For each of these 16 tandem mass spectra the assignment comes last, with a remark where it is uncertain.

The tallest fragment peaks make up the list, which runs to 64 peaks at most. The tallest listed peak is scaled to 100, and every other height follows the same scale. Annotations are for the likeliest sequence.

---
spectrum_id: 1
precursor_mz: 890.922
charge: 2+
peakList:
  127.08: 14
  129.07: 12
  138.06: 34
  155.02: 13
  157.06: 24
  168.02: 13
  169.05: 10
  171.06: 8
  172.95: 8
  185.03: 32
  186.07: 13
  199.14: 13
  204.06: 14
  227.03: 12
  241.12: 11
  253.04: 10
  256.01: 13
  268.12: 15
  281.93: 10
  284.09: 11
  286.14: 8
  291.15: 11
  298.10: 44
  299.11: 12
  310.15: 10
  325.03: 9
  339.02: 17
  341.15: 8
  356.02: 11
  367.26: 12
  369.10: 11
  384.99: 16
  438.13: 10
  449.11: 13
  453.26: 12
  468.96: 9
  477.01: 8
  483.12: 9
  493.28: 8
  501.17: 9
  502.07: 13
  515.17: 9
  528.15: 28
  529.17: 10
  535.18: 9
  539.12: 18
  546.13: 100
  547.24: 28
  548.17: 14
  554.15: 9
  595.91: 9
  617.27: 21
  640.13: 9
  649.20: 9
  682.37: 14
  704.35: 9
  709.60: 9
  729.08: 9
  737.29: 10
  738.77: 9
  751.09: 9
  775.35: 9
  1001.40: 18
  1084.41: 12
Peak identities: 204.06 [y2] | 291.15 [y3] | 449.11 [y5] | 546.13 [y6] | 617.27 [y7] | 704.35 [y8] | 775.35 [y9] | 1001.40 [y11] | 501.17 [y11^2] | 185.03 [b2] | 298.10 [b3] | 369.10 [b4] | 528.15 [y6-H2O] | 1084.41 [y12-H3PO4] | 682.37 [b7-H3PO4] | 157.06 [a2] | 341.15 [a4] | 547.24 [y6 M+1]
Candidate sequences: {"ALLATET[Phospho]PEASAPGTSGK": "95%"}
Modifications: phosphorylation on T7 | Backbone bonds with an ion: 11 of 17 | Residues whose order the peaks leave open: A1-L2, T5-T7, P8-E9, G14-T15, G17-K18

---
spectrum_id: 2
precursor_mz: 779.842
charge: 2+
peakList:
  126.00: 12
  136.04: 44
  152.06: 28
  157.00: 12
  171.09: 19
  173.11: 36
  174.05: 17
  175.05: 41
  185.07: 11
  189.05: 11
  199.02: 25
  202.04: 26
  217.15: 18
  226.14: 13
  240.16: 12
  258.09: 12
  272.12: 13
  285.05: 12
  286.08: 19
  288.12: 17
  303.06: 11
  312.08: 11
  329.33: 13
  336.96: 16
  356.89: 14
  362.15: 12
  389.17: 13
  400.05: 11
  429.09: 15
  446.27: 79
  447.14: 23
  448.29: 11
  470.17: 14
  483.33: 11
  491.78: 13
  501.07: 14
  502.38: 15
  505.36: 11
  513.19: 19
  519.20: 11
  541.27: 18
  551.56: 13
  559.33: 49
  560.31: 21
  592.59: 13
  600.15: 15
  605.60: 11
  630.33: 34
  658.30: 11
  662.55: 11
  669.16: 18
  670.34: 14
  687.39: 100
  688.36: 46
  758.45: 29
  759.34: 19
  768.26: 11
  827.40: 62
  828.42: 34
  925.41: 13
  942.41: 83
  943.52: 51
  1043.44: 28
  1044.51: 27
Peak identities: 175.05 [y1] | 288.12 [y2] | 389.17 [y3] | 446.27 [y4] | 559.33 [y5] | 630.33 [y6] | 687.39 [y7] | 758.45 [y8] | 925.41 [y9] | 217.15 [b2] | 519.20 [b5] | 157.00 [y1-H2O] | 827.40 [y9-H3PO4] | 942.41 [y10-H3PO4] | 1043.44 [y11-H3PO4] | 199.02 [b2-H2O] | 286.08 [b3-H2O] | 400.05 [b4-H2O] | 501.07 [b5-H2O] | 189.05 [a2] | 447.14 [y4 M+1] | 560.31 [y5 M+1] | 688.36 [y7 M+1] | 828.42 [y9-H3PO4 M+1] | 943.52 [y10-H3PO4 M+1]
Candidate sequences: {"ESSNTDS[Phospho]AGALGTLR": "99%"}
Modifications: phosphorylation on S7 | Backbone bonds with an ion: 11 of 14 | Residues whose order the peaks leave open: E1-S2, S3-T5

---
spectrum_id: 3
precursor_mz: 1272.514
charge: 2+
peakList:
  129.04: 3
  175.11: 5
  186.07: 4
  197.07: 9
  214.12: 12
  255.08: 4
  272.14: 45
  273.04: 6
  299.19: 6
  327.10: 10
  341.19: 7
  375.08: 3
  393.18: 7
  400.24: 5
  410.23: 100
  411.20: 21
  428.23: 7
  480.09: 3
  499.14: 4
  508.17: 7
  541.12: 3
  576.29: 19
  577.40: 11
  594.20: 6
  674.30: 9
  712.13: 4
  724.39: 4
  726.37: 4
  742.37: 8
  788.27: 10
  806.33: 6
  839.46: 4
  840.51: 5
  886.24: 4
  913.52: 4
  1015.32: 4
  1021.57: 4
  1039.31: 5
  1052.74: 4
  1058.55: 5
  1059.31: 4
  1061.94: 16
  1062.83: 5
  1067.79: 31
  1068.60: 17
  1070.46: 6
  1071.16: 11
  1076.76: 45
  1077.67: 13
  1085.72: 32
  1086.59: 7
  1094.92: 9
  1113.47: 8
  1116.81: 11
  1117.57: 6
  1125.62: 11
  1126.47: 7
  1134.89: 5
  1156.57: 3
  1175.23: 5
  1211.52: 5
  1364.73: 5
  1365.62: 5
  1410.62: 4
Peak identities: 175.11 [y1] | 272.14 [y2] | 726.37 [y6] | 724.39 [y12^2] | 214.12 [b2] | 327.10 [b3] | 255.08 [y2-NH3] | 341.19 [y3-H3PO4] | 428.23 [y4-H3PO4] | 499.14 [y5-H3PO4] | 742.37 [y7-H3PO4] | 1116.81 [y19-H3PO4^2] | 197.07 [b2-NH3] | 410.23 [b4-H3PO4] | 674.30 [b6-H3PO4] | 886.24 [b8-H3PO4] | 1211.52 [b11-H3PO4] | 186.07 [a2] | 299.19 [a3] | 480.09 [a4] | 411.20 [b4-H3PO4 M+1]
Candidate sequences: {"GRLT[Phospho]PS[Phospho]PDIIVLS[Phospho]DNEASS[Phospho]PR": "95%"}
Modifications: phosphorylation on T4, phosphorylation on S6, phosphorylation on S13 and phosphorylation on S19 | Backbone bonds with an ion: 6 of 20 | Residues whose order the peaks leave open: G1-R2, T4-I9, I10-N15, E16-S19

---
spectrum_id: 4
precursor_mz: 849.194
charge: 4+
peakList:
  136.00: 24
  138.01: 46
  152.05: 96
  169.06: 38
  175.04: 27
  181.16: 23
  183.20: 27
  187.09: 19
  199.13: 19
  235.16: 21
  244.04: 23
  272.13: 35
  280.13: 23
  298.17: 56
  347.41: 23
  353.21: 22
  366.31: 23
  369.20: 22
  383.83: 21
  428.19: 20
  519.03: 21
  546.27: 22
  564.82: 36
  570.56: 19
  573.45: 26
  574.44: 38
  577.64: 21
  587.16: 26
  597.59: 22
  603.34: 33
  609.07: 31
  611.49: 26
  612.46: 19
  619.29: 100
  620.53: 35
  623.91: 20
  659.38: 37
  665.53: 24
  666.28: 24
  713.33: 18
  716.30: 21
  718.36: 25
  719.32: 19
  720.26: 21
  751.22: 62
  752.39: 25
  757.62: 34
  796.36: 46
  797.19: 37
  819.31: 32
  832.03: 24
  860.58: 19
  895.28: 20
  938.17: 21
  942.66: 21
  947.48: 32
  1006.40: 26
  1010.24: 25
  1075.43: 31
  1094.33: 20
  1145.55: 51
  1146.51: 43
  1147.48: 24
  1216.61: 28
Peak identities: no assignments
Candidate sequences: no peptide assigned

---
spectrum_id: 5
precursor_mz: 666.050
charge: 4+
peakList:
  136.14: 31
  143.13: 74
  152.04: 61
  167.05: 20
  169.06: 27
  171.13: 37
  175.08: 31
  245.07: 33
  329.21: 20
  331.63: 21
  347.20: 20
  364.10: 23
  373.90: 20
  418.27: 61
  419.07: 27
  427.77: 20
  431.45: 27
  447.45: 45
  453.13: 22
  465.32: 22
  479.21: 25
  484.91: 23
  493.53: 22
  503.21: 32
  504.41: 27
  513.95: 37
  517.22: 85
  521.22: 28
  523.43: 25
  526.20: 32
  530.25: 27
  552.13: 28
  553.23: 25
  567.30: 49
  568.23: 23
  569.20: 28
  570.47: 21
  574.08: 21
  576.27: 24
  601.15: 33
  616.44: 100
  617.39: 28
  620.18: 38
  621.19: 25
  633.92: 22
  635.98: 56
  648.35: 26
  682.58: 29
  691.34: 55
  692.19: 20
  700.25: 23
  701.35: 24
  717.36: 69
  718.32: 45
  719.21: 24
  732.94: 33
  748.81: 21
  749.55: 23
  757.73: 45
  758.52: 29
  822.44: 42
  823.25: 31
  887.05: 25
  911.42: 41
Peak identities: no assignments
Candidate sequences: no reliable match

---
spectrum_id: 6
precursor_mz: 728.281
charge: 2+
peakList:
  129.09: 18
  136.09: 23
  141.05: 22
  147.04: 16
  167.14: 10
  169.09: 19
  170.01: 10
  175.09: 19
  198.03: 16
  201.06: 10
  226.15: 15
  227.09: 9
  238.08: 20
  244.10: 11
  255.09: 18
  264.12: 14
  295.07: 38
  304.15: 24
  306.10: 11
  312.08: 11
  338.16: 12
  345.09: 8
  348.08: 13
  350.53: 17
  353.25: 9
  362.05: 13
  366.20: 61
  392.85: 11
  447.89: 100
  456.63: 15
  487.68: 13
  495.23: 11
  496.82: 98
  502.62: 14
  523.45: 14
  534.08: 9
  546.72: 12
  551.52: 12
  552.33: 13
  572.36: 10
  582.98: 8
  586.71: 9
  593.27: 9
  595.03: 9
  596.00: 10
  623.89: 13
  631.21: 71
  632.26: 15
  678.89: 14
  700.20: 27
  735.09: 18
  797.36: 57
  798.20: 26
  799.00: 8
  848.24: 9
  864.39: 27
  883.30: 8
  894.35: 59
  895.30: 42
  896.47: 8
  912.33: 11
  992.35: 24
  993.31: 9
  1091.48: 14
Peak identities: 175.09 [y1] | 304.15 [y2] | 534.08 [y4] | 631.21 [y5] | 895.30 [y7] | 992.35 [y8] | 496.82 [y8^2] | 169.09 [b2] | 700.20 [y6-H3PO4] | 797.36 [y7-H3PO4] | 894.35 [y8-H3PO4] | 238.08 [b3-H3PO4] | 366.20 [b4-H3PO4] | 141.05 [a2] | 447.89 [y8-H3PO4^2 or y7^2] | 632.26 [y5 M+1] | 896.47 [y7 M+1] | 993.31 [y8 M+1]
Candidate sequences: {"APS[Phospho]QPPS[Phospho]PTEER": "99%"}
Modifications: phosphorylation on S3 and phosphorylation on S7 | Backbone bonds with an ion: 7 of 11 | Residues whose order the peaks leave open: A1-P2, S3-Q4, P6-S7, T9-E10

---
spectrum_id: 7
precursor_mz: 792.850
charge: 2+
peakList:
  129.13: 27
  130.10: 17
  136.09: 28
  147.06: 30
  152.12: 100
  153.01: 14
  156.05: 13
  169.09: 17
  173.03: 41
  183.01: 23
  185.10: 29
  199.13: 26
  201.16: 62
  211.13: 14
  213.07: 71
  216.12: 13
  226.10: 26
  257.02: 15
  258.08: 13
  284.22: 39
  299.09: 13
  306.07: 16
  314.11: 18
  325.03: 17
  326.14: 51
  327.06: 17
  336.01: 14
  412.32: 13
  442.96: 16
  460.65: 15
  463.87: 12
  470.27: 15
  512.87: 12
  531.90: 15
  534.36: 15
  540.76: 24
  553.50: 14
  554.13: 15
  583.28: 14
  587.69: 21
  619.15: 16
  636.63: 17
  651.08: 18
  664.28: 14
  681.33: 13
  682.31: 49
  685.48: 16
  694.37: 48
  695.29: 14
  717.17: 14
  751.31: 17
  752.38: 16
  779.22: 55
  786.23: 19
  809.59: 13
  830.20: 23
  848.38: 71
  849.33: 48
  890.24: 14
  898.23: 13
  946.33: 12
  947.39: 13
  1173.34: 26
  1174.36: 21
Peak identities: 147.06 [y1] | 284.22 [y2] | 470.27 [y4] | 682.31 [y6] | 849.33 [y7] | 946.33 [y8] | 201.16 [b2] | 314.11 [b3] | 129.13 [y1-H2O] | 664.28 [y6-H2O] | 751.31 [y7-H3PO4] | 848.38 [y8-H3PO4] | 183.01 [b2-H2O] | 173.03 [a2]
Candidate sequences: {"EALPDLPS[Phospho]PDADHK": "99%"}
Modifications: phosphorylation on S8 | Backbone bonds with an ion: 8 of 13 | Residues whose order the peaks leave open: E1-A2, P4-L6, P9-D10, A11-D12

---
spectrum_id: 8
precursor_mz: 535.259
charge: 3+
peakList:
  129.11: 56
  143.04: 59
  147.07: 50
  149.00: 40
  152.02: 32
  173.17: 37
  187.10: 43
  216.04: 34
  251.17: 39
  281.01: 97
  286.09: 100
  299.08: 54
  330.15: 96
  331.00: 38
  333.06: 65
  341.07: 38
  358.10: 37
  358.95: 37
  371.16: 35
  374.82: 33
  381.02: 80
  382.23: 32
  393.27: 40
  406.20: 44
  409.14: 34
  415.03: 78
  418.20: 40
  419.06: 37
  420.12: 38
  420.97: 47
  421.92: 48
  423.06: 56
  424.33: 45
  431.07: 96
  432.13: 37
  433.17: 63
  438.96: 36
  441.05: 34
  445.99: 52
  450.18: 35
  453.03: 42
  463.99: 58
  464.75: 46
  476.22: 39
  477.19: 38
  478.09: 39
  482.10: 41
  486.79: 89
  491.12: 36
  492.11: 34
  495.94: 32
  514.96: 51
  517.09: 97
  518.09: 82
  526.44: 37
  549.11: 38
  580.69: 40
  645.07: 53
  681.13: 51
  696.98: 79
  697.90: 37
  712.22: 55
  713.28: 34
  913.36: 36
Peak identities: 147.07 [y1] | 381.02 [y3] | 681.13 [b6] | 341.07 [b6^2]
Candidate sequences: {"ISQQHSLYVS[Phospho]PHK": "95%"}
Modifications: phosphorylation on S10 | Backbone bonds with an ion: 3 of 12 | Residues whose order the peaks leave open: I1-S6, L7-S10, P11-H12

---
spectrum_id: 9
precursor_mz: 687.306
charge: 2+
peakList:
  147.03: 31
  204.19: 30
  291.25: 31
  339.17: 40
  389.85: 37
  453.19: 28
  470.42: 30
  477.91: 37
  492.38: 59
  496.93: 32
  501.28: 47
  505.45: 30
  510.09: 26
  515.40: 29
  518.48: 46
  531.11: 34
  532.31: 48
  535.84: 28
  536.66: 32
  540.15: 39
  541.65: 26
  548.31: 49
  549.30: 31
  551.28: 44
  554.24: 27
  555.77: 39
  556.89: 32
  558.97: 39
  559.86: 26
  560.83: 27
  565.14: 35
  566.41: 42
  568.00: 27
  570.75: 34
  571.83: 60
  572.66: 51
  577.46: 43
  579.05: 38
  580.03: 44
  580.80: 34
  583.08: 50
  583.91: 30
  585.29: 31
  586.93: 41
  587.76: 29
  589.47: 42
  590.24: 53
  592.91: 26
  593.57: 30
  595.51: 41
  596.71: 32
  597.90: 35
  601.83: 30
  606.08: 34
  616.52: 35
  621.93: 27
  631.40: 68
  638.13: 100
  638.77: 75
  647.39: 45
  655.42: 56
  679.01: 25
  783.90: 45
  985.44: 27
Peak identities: 147.03 [y1] | 204.19 [y2] | 291.25 [y3] | 492.38 [y5] | 565.14 [b4] | 339.17 [b3-H3PO4] | 554.24 [b5-H3PO4] | 655.42 [b6-H3PO4] | 985.44 [b9-H3PO4] | 638.13 [prec-H3PO4^2]
Candidate sequences: {"RLS[Phospho]QSTESNSGK": "45%", "RLSQST[Phospho]ESNSGK": "35%", "RLSQS[Phospho]TESNSGK": "15%"}

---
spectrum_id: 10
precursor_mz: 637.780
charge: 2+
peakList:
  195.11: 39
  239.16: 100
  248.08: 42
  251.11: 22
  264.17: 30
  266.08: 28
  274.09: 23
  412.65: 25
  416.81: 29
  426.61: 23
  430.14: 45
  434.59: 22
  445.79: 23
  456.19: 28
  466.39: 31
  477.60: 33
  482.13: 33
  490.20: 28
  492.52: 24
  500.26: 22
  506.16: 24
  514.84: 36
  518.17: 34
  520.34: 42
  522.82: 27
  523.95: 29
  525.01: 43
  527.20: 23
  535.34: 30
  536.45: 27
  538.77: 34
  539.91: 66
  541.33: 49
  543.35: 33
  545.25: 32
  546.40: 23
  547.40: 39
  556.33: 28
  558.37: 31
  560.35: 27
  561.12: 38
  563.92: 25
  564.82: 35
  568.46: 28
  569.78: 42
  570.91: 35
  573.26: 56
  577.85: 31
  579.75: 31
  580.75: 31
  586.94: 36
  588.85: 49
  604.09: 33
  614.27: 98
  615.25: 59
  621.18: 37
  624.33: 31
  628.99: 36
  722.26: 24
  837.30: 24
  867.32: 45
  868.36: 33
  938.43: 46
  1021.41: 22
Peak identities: no assignments
Candidate sequences: not identified

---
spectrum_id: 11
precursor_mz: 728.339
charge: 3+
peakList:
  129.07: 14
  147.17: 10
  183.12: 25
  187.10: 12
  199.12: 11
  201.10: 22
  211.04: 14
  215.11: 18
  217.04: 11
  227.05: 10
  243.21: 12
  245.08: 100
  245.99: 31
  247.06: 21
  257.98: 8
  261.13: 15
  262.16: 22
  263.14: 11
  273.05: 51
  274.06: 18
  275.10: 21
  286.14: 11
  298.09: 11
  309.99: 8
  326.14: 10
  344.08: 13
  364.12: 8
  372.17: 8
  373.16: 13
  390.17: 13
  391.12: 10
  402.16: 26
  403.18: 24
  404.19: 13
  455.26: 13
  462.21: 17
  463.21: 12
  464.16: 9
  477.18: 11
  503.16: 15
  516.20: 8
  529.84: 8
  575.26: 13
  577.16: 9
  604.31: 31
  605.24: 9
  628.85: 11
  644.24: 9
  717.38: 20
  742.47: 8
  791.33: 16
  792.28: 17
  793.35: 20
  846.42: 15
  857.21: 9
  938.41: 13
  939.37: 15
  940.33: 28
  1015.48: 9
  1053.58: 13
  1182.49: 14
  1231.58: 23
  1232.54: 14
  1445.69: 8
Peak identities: no assignments
Candidate sequences: unassigned

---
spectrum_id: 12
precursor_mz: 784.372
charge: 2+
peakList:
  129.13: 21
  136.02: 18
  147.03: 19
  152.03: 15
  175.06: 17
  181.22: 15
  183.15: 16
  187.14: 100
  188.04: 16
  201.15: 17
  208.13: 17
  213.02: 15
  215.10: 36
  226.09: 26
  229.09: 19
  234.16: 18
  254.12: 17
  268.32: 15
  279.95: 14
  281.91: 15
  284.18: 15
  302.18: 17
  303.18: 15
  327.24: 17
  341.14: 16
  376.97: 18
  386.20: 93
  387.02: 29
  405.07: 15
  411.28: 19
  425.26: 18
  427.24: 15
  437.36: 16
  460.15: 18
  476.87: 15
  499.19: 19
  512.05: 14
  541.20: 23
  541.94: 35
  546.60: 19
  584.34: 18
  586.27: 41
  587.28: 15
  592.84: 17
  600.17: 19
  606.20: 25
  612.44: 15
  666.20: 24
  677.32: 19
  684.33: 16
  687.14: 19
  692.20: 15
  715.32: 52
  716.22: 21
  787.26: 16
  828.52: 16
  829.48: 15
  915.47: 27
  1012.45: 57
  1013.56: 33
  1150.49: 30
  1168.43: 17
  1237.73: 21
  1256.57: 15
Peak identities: 175.06 [y1] | 386.20 [y4] | 499.19 [y5] | 586.27 [y6] | 715.32 [y7] | 828.52 [y8] | 915.47 [y9] | 1012.45 [y10] | 677.32 [y13^2] | 215.10 [b2] | 302.18 [b3] | 541.20 [y11-H3PO4^2] | 284.18 [b3-H2O] | 187.14 [a2] | 387.02 [y4 M+1] | 587.28 [y6 M+1] | 716.22 [y7 M+1] | 1013.56 [y10 M+1]
Candidate sequences: {"TISSS[Phospho]PSIESLPGGR": "90%", "TISS[Phospho]SPSIESLPGGR": "10%"}
Modifications: phosphorylation on S5 | Backbone bonds with an ion: 10 of 14 | Residues whose order the peaks leave open: T1-I2, S4-S5, P12-G14

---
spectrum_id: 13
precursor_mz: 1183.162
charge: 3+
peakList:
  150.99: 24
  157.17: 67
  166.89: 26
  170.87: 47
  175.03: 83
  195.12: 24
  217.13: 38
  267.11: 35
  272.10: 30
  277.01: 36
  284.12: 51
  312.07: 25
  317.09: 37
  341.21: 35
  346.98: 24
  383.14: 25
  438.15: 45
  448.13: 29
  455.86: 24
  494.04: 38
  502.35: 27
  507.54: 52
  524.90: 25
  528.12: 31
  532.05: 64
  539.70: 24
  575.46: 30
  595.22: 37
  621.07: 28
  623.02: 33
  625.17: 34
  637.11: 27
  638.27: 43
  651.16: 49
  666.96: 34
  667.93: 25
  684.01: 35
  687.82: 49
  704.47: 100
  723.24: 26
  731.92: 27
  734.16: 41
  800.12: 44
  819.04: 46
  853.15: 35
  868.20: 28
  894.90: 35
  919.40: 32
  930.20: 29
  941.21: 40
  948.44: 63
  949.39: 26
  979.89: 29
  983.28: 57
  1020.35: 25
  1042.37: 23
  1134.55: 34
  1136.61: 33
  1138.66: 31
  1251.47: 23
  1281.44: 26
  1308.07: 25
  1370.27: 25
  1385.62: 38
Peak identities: no assignments
Candidate sequences: unidentified

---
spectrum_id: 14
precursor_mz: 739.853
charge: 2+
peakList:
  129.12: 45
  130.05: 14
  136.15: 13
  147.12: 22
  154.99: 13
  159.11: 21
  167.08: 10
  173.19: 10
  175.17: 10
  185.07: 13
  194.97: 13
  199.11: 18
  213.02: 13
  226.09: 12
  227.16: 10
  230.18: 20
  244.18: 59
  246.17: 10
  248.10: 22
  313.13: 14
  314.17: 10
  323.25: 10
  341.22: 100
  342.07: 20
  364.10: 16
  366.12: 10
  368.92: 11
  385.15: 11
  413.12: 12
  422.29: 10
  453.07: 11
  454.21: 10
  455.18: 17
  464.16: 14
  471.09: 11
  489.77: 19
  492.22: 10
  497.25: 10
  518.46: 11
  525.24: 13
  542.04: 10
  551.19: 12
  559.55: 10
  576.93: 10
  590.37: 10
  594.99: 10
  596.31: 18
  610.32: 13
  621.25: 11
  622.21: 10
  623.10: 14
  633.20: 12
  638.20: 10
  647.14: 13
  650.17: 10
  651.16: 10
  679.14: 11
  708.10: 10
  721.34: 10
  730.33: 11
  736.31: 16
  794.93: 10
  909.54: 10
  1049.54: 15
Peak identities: no assignments
Candidate sequences: unassigned

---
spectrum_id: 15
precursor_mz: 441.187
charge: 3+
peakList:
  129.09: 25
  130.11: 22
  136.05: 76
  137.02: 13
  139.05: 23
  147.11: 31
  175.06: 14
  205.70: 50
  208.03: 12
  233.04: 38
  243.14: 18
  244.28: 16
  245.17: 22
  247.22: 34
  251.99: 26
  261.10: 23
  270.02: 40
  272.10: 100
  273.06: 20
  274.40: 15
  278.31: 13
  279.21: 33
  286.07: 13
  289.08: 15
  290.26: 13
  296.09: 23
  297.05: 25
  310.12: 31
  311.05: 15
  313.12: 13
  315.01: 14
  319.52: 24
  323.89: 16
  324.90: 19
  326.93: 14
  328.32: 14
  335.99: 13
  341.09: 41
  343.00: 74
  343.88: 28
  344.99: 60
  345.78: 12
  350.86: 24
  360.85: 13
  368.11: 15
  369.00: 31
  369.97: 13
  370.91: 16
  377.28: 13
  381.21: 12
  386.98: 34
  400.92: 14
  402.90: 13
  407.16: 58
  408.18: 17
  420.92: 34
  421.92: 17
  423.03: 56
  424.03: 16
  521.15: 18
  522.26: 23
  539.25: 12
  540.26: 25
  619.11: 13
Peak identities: 147.11 [y1] | 310.12 [y2] | 407.16 [y3] | 522.26 [y4] | 343.00 [y5^2] | 272.10 [b2] | 400.92 [b6^2] | 341.09 [b3-H3PO4] | 270.02 [b5-H3PO4^2] | 129.09 [a1 or y1-H2O] | 539.25 [b9-H3PO4^2 or b5-H3PO4] | 136.05 [immonium Y] | 408.18 [y3 M+1]
Candidate sequences: {"RDS[Phospho]PTYDPYK": "95%"}
Modifications: phosphorylation on S3 | Backbone bonds with an ion: 6 of 9 | Residues whose order the peaks leave open: R1-D2, S3-T5

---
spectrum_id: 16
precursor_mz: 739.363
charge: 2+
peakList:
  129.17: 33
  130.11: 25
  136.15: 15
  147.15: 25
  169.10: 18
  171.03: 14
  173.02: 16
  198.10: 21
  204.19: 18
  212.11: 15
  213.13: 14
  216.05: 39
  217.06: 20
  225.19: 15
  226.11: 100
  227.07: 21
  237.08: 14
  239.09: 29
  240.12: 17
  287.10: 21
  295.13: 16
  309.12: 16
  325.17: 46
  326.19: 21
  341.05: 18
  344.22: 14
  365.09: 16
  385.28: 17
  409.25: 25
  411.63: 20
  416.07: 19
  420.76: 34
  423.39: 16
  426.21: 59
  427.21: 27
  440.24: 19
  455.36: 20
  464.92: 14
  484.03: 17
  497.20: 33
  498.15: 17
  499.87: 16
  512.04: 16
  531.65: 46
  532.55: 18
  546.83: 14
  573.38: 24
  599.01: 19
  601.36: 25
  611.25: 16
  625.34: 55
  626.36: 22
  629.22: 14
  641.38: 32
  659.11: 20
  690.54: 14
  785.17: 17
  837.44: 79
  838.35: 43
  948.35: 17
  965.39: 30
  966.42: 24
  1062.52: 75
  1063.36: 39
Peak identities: 426.21 [y4] | 497.20 [y5] | 625.34 [y6] | 837.44 [y8] | 965.39 [y9] | 1062.52 [y10] | 531.65 [y10^2] | 416.07 [b3] | 641.38 [b5] | 573.38 [y11-H3PO4^2] | 690.54 [prec-H3PO4^2] | 626.36 [y6 M+1] | 838.35 [y8 M+1] | 1063.36 [y10 M+1]
Candidate sequences: {"YAT[Phospho]PQVIQAPGPR": "99%"}
Modifications: phosphorylation on T3 | Backbone bonds with an ion: 6 of 12 | Residues whose order the peaks leave open: Y1-T3, V6-I7, P10-R13

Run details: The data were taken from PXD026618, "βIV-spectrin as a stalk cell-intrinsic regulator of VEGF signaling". The material is from Mus musculus. The study asks how the cytoskeletal protein betaIV-spectrin regulates sprouting angiogenesis and VEGF receptor 2 signaling. Proteomes and phosphoproteomes of control and betaIV-spectrin knockdown (shRNA) mouse embryonic endothelial cells were compared by label-free LC-MS/MS. The experiment used Orbitrap Fusion Lumos as its mass spectrometer. Fragment m/z values are accurate only to about 0.5.